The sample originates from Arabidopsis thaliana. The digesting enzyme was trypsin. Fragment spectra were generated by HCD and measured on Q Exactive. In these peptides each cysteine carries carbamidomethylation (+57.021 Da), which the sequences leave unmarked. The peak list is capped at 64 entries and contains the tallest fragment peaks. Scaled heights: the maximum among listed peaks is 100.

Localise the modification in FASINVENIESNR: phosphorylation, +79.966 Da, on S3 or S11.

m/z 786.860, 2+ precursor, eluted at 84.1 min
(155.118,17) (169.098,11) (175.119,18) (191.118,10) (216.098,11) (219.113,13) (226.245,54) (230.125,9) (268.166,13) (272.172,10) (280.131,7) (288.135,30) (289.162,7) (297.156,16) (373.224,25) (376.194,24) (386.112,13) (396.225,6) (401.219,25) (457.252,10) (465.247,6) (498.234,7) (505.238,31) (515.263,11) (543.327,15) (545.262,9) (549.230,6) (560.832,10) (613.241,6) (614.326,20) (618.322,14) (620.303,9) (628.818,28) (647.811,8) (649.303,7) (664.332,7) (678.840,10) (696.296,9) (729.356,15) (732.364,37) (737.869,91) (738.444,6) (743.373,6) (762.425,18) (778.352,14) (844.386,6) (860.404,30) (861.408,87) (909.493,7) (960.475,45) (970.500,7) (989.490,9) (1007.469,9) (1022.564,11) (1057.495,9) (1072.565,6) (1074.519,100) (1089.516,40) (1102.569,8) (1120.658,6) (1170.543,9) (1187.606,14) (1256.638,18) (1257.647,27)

Evidence: y7 at 861.408, y8 at 960.475 and y9 at 1074.519. Fits S3. Does not fit S11. The location is S3: FAS[+79.9663]INVENIESNR.

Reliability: 99%
Peaks accounted for:
y1: 175.12
a2: 191.12
b2: 219.11
b3-H3PO4: 288.14
y2: 289.16
y3: 376.19
b3: 386.11
b4-H3PO4: 401.22
y4: 505.24
b5-H3PO4: 515.26
b5: 613.24
b6-H3PO4: 614.33
y5: 618.32
y11-H3PO4 2+: 628.82
y12-H3PO4 2+: 664.33
y6: 732.36
p-H3PO4 2+: 737.87
b7-H3PO4: 743.37
p-NH3 2+: 778.35
y7-NH3: 844.39
y7: 861.41
y8: 960.48
b9-H3PO4: 970.50
y9-NH3: 1057.50
y9: 1074.52
y10: 1187.61